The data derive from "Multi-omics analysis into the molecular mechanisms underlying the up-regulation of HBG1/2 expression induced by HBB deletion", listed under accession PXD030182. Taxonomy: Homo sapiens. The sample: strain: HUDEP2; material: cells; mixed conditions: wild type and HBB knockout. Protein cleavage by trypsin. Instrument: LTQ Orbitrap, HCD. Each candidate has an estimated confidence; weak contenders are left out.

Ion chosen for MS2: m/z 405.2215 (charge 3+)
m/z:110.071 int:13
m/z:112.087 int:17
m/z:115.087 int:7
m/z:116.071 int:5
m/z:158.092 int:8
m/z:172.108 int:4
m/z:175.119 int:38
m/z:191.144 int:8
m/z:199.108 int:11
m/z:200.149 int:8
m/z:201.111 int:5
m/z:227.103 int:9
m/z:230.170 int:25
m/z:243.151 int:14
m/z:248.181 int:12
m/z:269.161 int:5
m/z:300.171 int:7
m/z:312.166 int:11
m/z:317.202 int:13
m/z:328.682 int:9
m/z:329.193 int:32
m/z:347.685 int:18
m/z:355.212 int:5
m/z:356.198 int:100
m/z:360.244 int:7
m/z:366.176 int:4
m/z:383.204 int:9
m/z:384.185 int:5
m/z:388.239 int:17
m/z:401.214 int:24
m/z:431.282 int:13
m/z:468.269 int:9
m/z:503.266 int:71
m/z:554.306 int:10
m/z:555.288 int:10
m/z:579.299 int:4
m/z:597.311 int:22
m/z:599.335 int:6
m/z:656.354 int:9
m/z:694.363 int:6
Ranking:
1) [+229.1629]-SADPERPGR: 0.99
Calculated monoisotopic mass: 1212.6414 Da | Bond coverage: 6 of 8 | Protein match: Sharpin (SHARPIN, Q9H0F6) | Measured neutral mass: 1212.643 Da | Cleavage: one end was not made by the enzyme | Order taken from the database: P4-E5, P7-G8
Peaks accounted for: {"y(1)": 175.119, "y(3)": 329.193, "y(4)++": 243.151, "y(6)++": 356.198, "b(1)": 317.202, "b(2)": 388.239, "b(3)": 503.266, "y(1)-NH3": 158.092, "y(3)-NH3": 312.166, "y(4)-NH3": 468.269, "y(5)-NH3": 597.311, "y(6)-NH3": 694.363, "y(6)-NH3++": 347.685, "a(2)": 360.244, "internal PE-CO": 199.108, "internal PE": 227.103, "internal PER": 383.204, "imm. R-NH3": 112.087, "intact tag": 230.170}